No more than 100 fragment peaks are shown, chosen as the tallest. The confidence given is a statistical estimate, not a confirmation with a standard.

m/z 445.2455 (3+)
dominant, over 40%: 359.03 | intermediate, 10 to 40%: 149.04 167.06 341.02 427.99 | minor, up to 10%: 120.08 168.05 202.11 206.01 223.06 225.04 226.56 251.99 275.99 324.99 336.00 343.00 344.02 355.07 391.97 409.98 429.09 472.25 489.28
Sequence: KAEQQFLNSIR
Chance of being right: 60%
Could also be: none close
Precursor neutral mass: 1332.715 Da
What each peak is: 120.08 = imm F | 489.28 = y4 | 472.25 = y4-NH3

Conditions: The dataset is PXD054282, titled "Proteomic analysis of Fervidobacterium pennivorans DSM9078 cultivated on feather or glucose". The biological source of the sample is Fervidobacterium pennivorans DSM 9078. Experimental condition: strain: DSM 9078; genome: CP003260. Proteins were proteolysed with trypsin. Source instrument: Orbitrap Exploris 480.